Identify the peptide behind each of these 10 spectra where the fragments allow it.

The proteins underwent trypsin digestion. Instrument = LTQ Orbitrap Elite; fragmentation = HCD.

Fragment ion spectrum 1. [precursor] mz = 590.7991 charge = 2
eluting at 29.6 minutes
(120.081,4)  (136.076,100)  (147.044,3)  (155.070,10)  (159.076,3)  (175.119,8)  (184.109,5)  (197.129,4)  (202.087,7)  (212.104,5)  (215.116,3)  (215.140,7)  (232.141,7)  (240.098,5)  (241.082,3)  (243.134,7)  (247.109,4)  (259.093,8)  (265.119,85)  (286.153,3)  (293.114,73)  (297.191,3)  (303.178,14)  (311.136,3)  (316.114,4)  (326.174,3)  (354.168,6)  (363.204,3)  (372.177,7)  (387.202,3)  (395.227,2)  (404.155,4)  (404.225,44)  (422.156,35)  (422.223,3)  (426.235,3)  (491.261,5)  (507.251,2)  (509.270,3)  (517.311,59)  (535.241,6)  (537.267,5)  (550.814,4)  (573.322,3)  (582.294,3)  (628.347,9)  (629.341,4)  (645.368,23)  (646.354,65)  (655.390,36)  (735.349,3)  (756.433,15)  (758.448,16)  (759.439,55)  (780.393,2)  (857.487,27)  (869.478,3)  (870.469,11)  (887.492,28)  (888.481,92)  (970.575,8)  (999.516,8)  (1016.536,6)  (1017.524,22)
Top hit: none found

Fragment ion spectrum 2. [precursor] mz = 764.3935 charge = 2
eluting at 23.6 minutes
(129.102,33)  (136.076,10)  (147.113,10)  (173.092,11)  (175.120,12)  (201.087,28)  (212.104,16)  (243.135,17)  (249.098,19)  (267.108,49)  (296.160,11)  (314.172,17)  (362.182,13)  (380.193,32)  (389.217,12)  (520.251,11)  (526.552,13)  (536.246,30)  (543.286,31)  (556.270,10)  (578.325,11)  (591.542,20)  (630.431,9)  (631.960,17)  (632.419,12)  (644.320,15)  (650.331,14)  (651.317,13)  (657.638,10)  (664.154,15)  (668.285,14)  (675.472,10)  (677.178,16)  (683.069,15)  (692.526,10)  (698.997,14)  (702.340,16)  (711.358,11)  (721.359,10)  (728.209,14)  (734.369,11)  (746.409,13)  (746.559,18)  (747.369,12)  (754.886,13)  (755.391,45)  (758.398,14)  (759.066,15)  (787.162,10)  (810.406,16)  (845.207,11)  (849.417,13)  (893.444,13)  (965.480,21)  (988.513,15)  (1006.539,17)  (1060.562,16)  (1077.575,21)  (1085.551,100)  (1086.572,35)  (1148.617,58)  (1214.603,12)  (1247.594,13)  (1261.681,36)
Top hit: EHIAALGRPDFSSK
Probability: 90%
Calculated monoisotopic mass: 1526.7841 Da
Intensity explained: 31%
Residues the ladder does not order: E1-H2, G7-D10, F11-S13
Matched peaks: 129.102 y(1)-H2O, 147.113 y(1), 249.098 b(2)-H2O, 267.108 b(2), 362.182 b(3)-H2O, 380.193 b(3), 755.391 parent-H2O^2+, 893.444 y(8), 988.513 y(9)-H2O, 1006.539 y(9), 1060.562 b(10), 1077.575 y(10), 1148.617 y(11), 1261.681 y(12)

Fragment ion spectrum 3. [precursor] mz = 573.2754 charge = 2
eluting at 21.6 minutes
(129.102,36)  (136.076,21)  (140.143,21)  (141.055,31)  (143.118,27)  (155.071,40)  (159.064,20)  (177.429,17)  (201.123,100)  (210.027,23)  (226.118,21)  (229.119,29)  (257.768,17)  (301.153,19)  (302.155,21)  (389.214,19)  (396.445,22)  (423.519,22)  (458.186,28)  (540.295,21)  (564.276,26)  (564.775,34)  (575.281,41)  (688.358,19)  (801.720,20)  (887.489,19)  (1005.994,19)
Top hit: DLNDLADQNK
Probability: 85%
Calculated monoisotopic mass: 1144.5360 Da
Intensity explained: 45%
Residues the ladder does not order: D1-L2, N3-D4, A6-D7, Q8-K10
Matched peaks: 129.102 y(1)-H2O, 201.123 a(2), 229.119 b(2), 389.214 y(3), 458.186 b(4), 564.276 parent-H2O^2+, 564.775 parent-H2O^2+ iso1, 575.281 y(5), 688.358 y(6)

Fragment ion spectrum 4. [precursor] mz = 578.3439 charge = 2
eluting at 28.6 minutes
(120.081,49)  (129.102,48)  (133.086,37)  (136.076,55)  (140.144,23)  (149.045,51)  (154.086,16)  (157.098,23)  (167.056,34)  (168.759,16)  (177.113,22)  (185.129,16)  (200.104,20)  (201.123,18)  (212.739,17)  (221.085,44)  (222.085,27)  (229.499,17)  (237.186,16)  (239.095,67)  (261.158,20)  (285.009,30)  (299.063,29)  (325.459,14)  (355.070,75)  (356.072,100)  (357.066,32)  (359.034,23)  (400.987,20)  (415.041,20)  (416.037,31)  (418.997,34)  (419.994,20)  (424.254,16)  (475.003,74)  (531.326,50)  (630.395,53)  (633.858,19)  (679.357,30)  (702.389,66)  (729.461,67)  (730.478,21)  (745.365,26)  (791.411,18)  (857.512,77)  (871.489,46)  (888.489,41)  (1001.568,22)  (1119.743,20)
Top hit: AAGVQVVVVTGR
Probability: 90%
Calculated monoisotopic mass: 1154.6772 Da
Intensity explained: 16%
Residues the ladder does not order: A1-G3, V8-R12
Matched peaks: 200.104 b(3), 531.326 y(5), 630.395 y(6), 729.461 y(7), 857.512 y(8)

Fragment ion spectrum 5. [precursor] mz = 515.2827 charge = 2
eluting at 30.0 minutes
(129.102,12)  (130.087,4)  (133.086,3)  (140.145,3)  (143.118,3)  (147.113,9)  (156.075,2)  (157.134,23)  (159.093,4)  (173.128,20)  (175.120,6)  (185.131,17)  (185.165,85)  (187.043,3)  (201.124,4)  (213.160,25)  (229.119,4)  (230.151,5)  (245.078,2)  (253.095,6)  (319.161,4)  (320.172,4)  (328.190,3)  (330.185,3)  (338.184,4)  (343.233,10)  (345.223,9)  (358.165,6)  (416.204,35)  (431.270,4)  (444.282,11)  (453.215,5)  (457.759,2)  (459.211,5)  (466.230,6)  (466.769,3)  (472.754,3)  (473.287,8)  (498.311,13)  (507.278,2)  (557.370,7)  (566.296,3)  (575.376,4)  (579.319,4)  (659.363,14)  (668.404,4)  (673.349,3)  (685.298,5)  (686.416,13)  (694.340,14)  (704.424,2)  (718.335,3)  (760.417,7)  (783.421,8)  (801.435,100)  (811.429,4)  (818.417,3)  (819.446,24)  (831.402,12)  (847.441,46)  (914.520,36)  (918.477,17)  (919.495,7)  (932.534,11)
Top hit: unknown

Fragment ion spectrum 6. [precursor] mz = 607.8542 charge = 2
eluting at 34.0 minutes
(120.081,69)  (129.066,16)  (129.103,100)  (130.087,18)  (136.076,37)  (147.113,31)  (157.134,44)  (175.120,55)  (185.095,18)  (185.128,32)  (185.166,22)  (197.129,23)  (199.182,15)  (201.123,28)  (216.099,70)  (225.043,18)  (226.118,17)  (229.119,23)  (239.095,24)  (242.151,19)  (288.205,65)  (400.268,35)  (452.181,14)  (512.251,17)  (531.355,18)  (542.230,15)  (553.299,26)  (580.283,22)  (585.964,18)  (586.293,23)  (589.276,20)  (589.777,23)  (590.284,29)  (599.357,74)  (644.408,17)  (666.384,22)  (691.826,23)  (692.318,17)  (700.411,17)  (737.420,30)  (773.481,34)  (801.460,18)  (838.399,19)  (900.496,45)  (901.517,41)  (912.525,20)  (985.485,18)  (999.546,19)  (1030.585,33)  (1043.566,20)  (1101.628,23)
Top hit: IAEQLELVTAK
Probability: 85%
Calculated monoisotopic mass: 1213.6918 Da
Intensity explained: 24%
Residues the ladder does not order: E3-Q4, L5-E6, L7-A10
Matched peaks: 129.103 y(1)-H2O, 130.087 y(1)-NH3, 147.113 y(1), 157.134 a(2), 185.128 b(2), 201.123 y(2)-NH3, 531.355 y(5), 773.481 y(7), 1030.585 y(9), 1101.628 y(10)

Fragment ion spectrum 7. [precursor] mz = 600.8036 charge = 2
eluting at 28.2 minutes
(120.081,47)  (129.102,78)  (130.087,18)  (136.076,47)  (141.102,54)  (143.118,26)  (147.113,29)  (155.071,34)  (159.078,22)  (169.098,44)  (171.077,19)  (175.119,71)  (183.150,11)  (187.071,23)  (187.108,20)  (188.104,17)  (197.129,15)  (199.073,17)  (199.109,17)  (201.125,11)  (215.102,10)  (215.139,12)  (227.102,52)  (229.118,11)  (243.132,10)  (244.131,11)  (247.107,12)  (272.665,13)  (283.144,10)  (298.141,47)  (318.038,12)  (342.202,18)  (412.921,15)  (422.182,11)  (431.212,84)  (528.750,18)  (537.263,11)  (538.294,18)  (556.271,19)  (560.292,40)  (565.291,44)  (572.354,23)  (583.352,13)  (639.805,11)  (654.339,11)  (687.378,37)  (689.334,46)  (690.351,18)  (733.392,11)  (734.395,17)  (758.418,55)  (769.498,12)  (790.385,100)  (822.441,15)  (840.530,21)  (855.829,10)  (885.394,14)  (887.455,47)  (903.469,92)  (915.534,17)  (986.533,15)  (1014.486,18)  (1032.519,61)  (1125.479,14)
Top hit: APELTEAQWR
Probability: 99%
Calculated monoisotopic mass: 1199.5935 Da
Intensity explained: 36%
Residues the ladder does not order: A7-W9
Matched peaks: 141.102 a(2), 169.098 b(2), 175.119 y(1), 298.141 b(3), 556.271 y(9)-H2O^2+, 560.292 y(4), 565.291 y(9)^2+, 689.334 y(5), 790.385 y(6), 903.469 y(7), 1014.486 y(8)-H2O, 1032.519 y(8)

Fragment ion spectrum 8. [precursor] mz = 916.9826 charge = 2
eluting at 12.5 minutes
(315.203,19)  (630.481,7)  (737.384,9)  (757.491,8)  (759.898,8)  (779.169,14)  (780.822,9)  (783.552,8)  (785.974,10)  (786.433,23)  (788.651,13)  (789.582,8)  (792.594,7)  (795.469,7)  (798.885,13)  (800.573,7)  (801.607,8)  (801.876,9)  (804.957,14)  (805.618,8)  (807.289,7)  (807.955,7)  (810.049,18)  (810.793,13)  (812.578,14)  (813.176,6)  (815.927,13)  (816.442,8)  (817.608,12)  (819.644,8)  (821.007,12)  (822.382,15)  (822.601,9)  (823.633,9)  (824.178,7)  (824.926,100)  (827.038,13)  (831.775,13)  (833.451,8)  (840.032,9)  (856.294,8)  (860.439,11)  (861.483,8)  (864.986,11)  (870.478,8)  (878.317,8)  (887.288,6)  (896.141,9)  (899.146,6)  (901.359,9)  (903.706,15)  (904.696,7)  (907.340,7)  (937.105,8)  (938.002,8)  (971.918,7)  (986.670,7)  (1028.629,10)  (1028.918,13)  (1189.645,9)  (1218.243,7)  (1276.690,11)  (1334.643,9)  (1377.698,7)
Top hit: IAPSSTSSTSKPTTTAPAK
Probability: 90%
Calculated monoisotopic mass: 1831.9527 Da
Intensity explained: 28%
Residues the ladder does not order: P3-S5, S8-K11, P12-A16, P17-K19
Matched peaks: 315.203 y(3), 759.898 b(16)^2+, 786.433 y(8), 815.927 y(17)-H2O^2+, 824.926 y(17)^2+, 860.439 y(18)^2+, 1189.645 y(12), 1276.690 y(13), 1377.698 y(14)

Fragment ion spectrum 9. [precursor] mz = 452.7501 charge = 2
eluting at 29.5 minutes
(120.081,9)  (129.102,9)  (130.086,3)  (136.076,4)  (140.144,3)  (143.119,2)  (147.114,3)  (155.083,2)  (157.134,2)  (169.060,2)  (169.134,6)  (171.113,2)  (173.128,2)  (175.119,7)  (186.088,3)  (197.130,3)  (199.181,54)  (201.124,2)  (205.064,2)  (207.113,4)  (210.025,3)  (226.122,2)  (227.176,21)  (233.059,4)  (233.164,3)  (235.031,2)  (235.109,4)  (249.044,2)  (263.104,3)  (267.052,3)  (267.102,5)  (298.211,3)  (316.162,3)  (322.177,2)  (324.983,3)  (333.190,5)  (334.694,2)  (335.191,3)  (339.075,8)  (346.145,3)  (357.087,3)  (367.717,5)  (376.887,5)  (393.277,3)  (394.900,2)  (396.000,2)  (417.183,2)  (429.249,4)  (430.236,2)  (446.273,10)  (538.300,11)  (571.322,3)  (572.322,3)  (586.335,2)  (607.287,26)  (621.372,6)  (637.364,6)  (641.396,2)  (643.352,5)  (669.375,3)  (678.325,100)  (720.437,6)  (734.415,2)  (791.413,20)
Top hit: ILM(ox)TPASR
Probability: 65%
Matched peaks: 175.119 y(1), 199.181 a(2), 207.113 y(4)-NH3^2+, 227.176 b(2), 316.162 y(3)-NH3, 333.190 y(3), 346.145 internal M(ox)TP, 417.183 internal M(ox)TPA, 430.236 y(4), 572.322 b(5), 643.352 b(6), 678.325 y(6), 791.413 y(7)

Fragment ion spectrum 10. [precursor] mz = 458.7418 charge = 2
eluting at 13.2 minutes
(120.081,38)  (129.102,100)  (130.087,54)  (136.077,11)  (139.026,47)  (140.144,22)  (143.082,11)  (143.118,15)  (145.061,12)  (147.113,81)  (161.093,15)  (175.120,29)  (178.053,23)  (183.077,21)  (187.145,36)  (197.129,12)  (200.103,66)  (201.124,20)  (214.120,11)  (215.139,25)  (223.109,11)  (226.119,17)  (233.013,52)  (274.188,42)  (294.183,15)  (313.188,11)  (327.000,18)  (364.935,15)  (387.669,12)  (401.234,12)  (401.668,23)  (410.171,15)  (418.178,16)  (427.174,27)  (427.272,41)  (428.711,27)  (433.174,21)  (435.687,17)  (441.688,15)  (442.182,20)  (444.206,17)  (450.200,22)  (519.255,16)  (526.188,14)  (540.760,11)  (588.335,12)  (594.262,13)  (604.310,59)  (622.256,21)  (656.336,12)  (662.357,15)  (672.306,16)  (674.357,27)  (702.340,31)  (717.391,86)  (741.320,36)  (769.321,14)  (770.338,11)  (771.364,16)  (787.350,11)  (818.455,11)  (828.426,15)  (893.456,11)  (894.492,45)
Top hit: AQLSQDVR
Probability: 45%
Matched peaks: 175.120 y(1), 183.077 b(2)-NH3, 200.103 b(2), 274.188 y(2), 313.188 b(3), 604.310 y(5), 717.391 y(6), 828.426 y(7)-NH3